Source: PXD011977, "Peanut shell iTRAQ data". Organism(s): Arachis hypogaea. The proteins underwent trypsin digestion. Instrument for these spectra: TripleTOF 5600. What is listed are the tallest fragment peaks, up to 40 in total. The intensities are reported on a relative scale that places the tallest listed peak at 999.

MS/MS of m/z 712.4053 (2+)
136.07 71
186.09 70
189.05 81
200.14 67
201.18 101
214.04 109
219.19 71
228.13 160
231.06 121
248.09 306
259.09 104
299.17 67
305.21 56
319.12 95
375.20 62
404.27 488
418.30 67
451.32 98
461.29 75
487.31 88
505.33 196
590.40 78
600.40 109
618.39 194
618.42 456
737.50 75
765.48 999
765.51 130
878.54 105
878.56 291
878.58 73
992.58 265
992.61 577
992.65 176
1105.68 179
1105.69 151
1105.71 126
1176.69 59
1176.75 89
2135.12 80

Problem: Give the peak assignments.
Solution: internal-AN = 186.09 | internal-LN-CO = 200.14 | internal-LN = 228.13 | y(2)-NH3 = 231.06 | y(2) = 248.09 | internal-NLA = 299.17 | y(3) = 319.12 | internal-FLN = 375.20 | b(1) = 404.27 | b(2)-H2O = 487.31 | b(2) = 505.33 | b(3)-H2O = 600.40 | b(3) = 618.42 | b(4) = 765.48 | b(5) = 878.56 | b(6) = 992.61 | b(7) = 1105.69 | b(8) = 1176.75

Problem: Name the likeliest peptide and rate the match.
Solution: [+304.2054]-VTLFLNLAND - 99%

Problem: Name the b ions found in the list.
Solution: b1, b2, b3, b4, b5, b6, b7 and b8.

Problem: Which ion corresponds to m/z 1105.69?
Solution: That's b(7) at m/z 1105.69, in other words the first 7 residues (VTLFLNL), charge 1+.

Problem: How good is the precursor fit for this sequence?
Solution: The calculated m/z comes out at 712.4085, for an error of -4.6 ppm.